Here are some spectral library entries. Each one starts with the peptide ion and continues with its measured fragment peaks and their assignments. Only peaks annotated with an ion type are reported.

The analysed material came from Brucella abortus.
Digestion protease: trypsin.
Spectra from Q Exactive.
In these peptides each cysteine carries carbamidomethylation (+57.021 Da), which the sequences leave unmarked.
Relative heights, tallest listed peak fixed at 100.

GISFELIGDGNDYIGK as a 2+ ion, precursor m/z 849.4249
BEGIN PEAKS
120.081  17 imm F
129.103  13 y1-H2O+
136.076  5 imm Y
143.118  18 a2+
147.113  6 y1+
171.113  13 b2+
186.124  5 y2-H2O+
204.135  28 y2+
207.113  23 int. SF-CO
235.108  21 int. SF
240.135  14 b3-H2O+
258.145  6 b3+
277.120  15 int. FE
317.219  21 y3+
346.140  6 int. SFE-H2O
364.150  20 int. SFE
387.203  7 b4-H2O+
390.203  6 int. FEL
477.238  8 int. ISFE
480.282  17 y4+
516.248  20 b5-H2O+
534.256  16 b5+
595.307  4 y5+
629.331  6 b6-H2O+
647.336  15 b6+
766.368  25 y7+
881.401  15 y8+
938.423  100 y9+
1051.509  45 y10+
1164.596  27 y11+
1293.635  12 y12+
END PEAKS
Match probability: 99%

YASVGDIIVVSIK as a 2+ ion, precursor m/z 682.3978
BEGIN PEAKS
129.103  3 y1-H2O+
136.076  100 imm Y
147.113  8 y1+
207.113  81 a2+
235.109  55 b2+
260.198  3 y2+
272.125  4 int. VGD
286.141  4 int. GDI
304.130  43 b3-H2O+
322.139  23 b3+
347.229  22 y3+
359.158  2 int. SVGD
399.226  9 int. GDII
403.198  4 b4-H2O+
446.299  23 y4+
545.368  18 y5+
658.454  21 y6+
771.533  12 y7+
886.557  8 y8+
943.585  81 y9+
1042.651  21 y10+
1129.687  46 y11+
1200.708  8 y12+
END PEAKS
Match probability: 99%

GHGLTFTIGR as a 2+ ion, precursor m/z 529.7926
BEGIN PEAKS
120.081  8 imm F
158.093  4 y1-NH3+
167.093  29 a2+
175.119  21 y1+
195.089  79 b2+
232.142  3 y2+
234.100  3 b3-H2O+
252.110  33 b3+
337.197  6 a4+
365.190  3 b4+
446.273  8 y4+
501.278  10 y9++
593.345  14 y5+
694.391  34 y6+
807.475  18 y7+
846.487  3 y8-H2O+
864.497  100 y8+
END PEAKS
Match probability: 99%

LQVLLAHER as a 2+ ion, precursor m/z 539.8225
BEGIN PEAKS
175.119  15 y1+
185.165  2 int. VL-CO
199.181  2 int. LL-CO
200.140  4 int. QV-CO
213.159  3 int. VL
214.154  2 a2+
225.123  14 b2-NH3+
227.176  1 int. LL
228.134  2 int. QV
242.150  70 b2+
304.162  6 y2+
313.170  2 y5++
322.185  1 int. LAH
324.194  2 b3-NH3+
326.243  2 int. VLL
341.218  19 b3+
369.717  3 y6++
419.253  2 y7++
424.192  3 y3-NH3+
441.220  11 y3+
454.301  2 b4+
474.272  9 y8-H2O++
474.772  9 y8-NH3++
512.258  32 y4+
625.337  45 y5+
721.400  2 y6-NH3+
738.425  64 y6+
820.465  6 y7-NH3+
837.495  100 y7+
948.525  11 y8-NH3+
965.550  7 y8+
END PEAKS
Match probability: 99%